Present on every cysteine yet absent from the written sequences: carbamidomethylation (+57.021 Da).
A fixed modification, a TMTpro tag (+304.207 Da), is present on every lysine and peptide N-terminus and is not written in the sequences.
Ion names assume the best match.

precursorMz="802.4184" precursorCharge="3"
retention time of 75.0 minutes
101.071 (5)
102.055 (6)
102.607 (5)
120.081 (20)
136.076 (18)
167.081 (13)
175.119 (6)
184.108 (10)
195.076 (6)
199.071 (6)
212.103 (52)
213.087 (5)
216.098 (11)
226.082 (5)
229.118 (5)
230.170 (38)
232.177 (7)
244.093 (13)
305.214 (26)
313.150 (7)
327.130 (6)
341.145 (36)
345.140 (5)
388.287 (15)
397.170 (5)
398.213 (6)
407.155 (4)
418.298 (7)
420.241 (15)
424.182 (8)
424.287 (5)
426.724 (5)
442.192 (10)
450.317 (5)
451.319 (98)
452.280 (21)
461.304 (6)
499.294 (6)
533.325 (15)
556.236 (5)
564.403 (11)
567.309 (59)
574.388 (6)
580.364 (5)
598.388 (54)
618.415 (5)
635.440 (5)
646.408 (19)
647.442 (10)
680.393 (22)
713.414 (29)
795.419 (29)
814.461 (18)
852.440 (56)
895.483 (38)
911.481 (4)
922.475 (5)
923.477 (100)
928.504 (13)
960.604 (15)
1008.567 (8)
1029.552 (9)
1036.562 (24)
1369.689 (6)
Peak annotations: 451.319 = y1 +K, 598.388 = y2 +F, 713.414 = y3 +D, 814.461 = y4 +T, 928.504 = y5 +N, 1029.552 = y6 +T, 1369.689 = y9 +PNE, 452.280 = b1 +F, 567.309 = b2 +D, 680.393 = b3 +I, 795.419 = b4 +D, 852.440 = b5 +G, 923.477 = b6 +A, 1036.562 = b7 +I, 911.481 = y5-NH3, 424.287 = a1, 895.483 = a6, 1008.567 = a7, 184.108 = int PN-CO, 212.103 = int PN, 216.098 = int TN, 226.082 = int NE-H2O, 229.118 = int DI, 244.093 = int NE, 327.130 = int NET-H2O, 341.145 = int PNE, 345.140 = int NET, 442.192 = int PNET, 556.236 = int PNETN, 102.055 = imm E, 120.081 = imm F, 305.214 = cleaved tag
Leading candidate: FDIDGAIPNETNTDFK
Assignment confidence: almost certain
Modified residues: only the fixed ones
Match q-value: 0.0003

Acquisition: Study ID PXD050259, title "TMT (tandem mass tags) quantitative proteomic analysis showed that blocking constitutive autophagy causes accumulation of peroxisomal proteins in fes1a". The sample comes from Arabidopsis thaliana. Conditions of this sample: material: seedlings; medium: MS solid medium. Enzyme: trypsin. Instrument: Q Exactive HF; fragmentation: HCD.